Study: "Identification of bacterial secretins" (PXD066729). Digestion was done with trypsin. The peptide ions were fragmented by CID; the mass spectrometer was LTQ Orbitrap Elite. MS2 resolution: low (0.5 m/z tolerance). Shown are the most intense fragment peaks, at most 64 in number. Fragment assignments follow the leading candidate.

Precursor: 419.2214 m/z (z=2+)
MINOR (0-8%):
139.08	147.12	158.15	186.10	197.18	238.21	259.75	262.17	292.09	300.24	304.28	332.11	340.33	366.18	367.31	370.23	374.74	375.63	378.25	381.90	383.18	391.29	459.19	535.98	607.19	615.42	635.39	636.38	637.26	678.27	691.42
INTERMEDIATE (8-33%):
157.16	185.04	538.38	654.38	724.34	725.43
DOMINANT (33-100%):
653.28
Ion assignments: 262.17 y2 +DK, 653.28 y5 +YDI, 724.34 y6 +A, 185.04 b2 +LA, 635.39 y5-H2O, 157.16 a2, 654.38 y5 13C, 725.43 y6 13C
Plausible peptides:
* LAYDIDK	80%
Precursor neutral mass: 836.428 Da